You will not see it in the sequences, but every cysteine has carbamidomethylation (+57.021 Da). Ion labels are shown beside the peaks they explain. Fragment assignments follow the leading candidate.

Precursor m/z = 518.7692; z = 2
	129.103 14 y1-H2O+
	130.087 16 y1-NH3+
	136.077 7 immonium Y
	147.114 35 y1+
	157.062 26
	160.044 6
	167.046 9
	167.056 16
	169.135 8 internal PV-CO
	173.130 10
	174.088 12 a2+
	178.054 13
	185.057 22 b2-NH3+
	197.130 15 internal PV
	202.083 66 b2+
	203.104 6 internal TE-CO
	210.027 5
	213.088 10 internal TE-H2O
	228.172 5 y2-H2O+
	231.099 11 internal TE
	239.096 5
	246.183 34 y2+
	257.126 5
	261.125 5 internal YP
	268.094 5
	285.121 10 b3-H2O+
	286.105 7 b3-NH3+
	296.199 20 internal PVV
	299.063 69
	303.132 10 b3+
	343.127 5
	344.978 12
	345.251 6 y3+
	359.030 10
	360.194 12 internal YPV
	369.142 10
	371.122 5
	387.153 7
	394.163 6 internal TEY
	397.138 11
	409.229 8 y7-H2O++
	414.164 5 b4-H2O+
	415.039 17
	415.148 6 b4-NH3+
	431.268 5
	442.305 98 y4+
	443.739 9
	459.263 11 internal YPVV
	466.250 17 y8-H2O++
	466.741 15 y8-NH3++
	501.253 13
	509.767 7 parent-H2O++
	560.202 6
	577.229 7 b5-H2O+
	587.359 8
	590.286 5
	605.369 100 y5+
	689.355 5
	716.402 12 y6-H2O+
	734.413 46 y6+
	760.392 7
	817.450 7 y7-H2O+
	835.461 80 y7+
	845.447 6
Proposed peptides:
- SNTEYPVVK	high, 99%
Mods: none
Chemical formula: C46H73N11O16
Explained intensity: 71%
Bond coverage: 7 of 8
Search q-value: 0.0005
Organism: Kuenenia stuttgartiensis
Order taken from the database: S1-N2

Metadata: The sample is from Candidatus Kuenenia stuttgartensis. Conditions of this sample: run type: fraction series; strain: CSTR1; material: cell extract; extract: size exclusion fraction F17 (0.5 mL); fraction: F17. Proteolysis was carried out with trypsin. Acquisition: HCD on Orbitrap Fusion.